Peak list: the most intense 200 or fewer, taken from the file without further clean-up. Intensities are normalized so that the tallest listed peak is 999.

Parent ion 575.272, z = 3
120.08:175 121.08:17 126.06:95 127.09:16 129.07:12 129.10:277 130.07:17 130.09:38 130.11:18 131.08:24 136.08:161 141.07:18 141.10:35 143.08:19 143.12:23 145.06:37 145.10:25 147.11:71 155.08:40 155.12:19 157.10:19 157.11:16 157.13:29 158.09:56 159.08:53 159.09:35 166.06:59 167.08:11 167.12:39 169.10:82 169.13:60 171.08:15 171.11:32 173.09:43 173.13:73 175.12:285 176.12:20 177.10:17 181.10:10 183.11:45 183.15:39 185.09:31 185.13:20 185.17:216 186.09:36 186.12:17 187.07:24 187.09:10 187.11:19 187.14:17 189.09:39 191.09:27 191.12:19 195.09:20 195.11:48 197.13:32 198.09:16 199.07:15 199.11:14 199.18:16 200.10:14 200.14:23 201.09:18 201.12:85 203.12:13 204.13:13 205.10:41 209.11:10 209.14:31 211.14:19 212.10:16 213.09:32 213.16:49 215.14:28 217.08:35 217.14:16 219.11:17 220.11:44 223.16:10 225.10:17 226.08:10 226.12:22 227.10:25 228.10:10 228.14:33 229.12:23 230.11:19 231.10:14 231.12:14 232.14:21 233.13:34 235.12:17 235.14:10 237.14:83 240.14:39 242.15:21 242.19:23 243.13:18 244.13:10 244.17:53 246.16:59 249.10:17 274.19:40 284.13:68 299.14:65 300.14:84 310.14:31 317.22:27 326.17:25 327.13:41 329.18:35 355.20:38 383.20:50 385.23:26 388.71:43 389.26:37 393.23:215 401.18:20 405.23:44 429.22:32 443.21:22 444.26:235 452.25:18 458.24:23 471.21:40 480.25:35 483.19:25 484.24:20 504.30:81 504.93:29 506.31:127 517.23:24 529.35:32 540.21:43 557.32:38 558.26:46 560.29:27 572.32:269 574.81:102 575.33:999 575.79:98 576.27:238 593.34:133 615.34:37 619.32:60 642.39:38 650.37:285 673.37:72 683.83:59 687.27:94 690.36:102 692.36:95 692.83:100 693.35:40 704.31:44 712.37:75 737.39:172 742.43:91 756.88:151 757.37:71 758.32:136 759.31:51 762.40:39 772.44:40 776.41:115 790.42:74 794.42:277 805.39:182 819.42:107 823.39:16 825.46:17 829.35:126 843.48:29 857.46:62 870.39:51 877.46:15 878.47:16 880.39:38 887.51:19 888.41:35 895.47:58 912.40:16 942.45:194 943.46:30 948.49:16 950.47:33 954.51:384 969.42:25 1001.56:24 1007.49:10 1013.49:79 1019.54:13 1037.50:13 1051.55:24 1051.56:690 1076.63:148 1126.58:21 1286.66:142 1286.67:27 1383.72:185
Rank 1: SEEHGFAATGSGSLFAR - 0.99
PTMs: none | Chemical formula: C74H110N22O26 | Theoretical neutral mass: 1722.7962 Da | Matched intensity: 21% | Protein match: Proteasome subunit beta (prcB, A0ABY3ZBB1) | Protein positions: 156-172 | Organism: Streptomyces rimosus | Order not fixed by the main ion series: S1-E2, E3-H4
Fragment annotation:
  120.08 immonium F
  121.08 immonium F iso1
  157.11 y1-H2O
  158.09 y1-NH3
  175.12 y1
  176.12 y1 iso1
  189.09 a2
  199.07 b2-H2O
  212.10 internal ATG-H2O
  217.08 b2
  226.12 internal AAT-H2O
  230.11 internal ATG
  244.13 internal AAT
  246.16 y2
  388.71 y8-H2O²⁺
  393.23 y3
  483.19 b4
  506.31 y4
  540.21 b5
  593.34 y5
  650.37 y6
  687.27 b6
  737.39 y7
  758.32 b7
  776.41 y8-H2O
  794.42 y8
  829.35 b8
  877.46 y9-H2O
  878.47 y9-H2O iso1
  895.47 y9
  948.49 y10-H2O
  969.42 b10-H2O
  1019.54 y11-H2O

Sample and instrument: The sample analysed here came from Streptomyces rimosus subsp. rimosus. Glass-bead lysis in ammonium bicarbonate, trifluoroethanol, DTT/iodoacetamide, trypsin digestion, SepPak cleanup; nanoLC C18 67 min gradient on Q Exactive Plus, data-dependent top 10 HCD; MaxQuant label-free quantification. Proteins were proteolysed with trypsin. The software merged each recognised isotope cluster into one peak at charge 1.